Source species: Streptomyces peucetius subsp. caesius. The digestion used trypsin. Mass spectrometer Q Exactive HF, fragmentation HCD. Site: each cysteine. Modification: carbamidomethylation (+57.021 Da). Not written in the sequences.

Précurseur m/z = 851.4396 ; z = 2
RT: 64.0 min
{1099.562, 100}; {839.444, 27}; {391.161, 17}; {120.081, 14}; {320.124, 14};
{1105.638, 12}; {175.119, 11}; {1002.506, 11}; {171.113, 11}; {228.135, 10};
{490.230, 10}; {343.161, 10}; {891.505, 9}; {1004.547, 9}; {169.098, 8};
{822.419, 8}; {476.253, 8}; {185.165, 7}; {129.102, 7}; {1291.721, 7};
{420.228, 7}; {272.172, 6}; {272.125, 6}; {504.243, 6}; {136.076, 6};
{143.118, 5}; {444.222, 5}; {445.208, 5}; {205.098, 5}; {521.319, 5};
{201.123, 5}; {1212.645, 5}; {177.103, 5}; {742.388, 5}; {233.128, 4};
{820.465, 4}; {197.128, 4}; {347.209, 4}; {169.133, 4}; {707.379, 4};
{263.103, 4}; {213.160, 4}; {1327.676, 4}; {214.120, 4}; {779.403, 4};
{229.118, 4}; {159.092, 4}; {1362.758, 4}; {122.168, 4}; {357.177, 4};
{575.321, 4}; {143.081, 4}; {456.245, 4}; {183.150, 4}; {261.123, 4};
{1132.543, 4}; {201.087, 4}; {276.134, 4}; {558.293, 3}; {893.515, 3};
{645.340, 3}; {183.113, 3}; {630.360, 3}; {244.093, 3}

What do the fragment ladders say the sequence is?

Given a precursor m/z of 851.4396 and a charge of 2+, the neutral mass equals 1700.865 Da.

Beginning at water plus a proton (19.018), read the y ions from the C-terminus:
y1 175.119: +156.101 = R
y? 645.340: +470.221 = a stretch of undetermined residues
y? 742.388: +97.048 = P
y? 839.444: +97.056 = P
y? 1002.506: +163.062 = Y
y? 1099.562: +97.056 = P
y? 1212.645: +113.083 = L/I
y? 1327.676: +115.031 = D
Gap between the last y ion and the whole peptide (MH+): 374.20 = a stretch of undetermined residues

The b series goes from the N-terminus, and its starting value is a proton (1.007):
b2 171.113: +170.106 = maybe A + V, or G + L/I; order not shown
b3 228.135: +57.022 = G
b5 490.230: +262.095 = maybe D + F, or M + M; order not shown

The complement of y 1327.676 lies 147.07 from b 228.135: F

Together the steps give <gap 170.106>GFDLPYPP<gap 470.221>R, with each open stretch written as its mass. Any L could be I.

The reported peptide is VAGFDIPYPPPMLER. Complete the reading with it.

The gap of 170.106 is VA, calculated 170.106.
The gap of 470.221 is PMLE, calculated 470.220.
Total: 1700.860 Da calculated, 1700.865 Da from the precursor.

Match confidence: near certain, 99%
Fragment assignments:
imm(F): 120.081
imm(Y): 136.076
a2: 143.118
b2: 171.113
y1: 175.119
int(GF-CO): 177.103
int(DI-CO): 201.123
int(GF): 205.098
b3: 228.135
int(DI): 229.118
int(PY-CO): 233.128
int(PY): 261.123
int(FD): 263.103
int(AGF): 276.134
int(GFD): 320.124
int(AGFD): 391.161
y7²⁺: 420.228
b5: 490.230
y5: 645.340
y6: 742.388
y7-NH3: 822.419
y7: 839.444
y8: 1002.506
y9: 1099.562
y10: 1212.645
y11: 1327.676